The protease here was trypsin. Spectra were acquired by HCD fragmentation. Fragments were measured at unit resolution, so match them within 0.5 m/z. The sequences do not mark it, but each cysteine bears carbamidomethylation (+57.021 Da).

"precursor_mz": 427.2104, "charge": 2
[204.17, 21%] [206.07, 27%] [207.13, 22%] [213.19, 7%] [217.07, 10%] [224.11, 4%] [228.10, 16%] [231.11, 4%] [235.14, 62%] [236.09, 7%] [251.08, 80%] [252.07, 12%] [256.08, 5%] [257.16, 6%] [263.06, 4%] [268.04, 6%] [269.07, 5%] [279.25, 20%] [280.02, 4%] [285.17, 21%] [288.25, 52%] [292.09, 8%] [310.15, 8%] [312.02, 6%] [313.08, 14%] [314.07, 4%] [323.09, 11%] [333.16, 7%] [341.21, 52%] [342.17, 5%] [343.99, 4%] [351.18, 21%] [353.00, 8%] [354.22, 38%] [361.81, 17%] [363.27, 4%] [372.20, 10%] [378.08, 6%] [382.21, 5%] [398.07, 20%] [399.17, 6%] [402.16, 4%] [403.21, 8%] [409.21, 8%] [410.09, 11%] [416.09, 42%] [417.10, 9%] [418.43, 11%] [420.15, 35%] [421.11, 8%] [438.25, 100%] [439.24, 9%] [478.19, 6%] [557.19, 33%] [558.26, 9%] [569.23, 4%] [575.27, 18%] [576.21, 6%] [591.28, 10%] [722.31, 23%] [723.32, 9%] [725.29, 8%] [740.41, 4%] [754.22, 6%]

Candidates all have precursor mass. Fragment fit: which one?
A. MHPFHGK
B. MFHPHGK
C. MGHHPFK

B, namely MFHPHGK. Matching b and y ions: 7 for A, 11 for B and 4 for C.

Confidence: firm, 99%
Ions assigned:
* 438.25 = y4
* 251.08 = a2
* 341.21 = y3
* 288.25 = y5²⁺
* 416.09 = b3
* 354.22 = b6²⁺
* 722.31 = y6
* 204.17 = y2
* 279.25 = b2
* 398.07 = b3-H2O
* 575.27 = y5
* 361.81 = y6²⁺
* 323.09 = y3-H2O
* 418.43 = precursor-H2O²⁺
* 439.24 = y4 iso1
* 417.10 = b3 iso1
* 723.32 = y6 iso1
* 576.21 = y5 iso1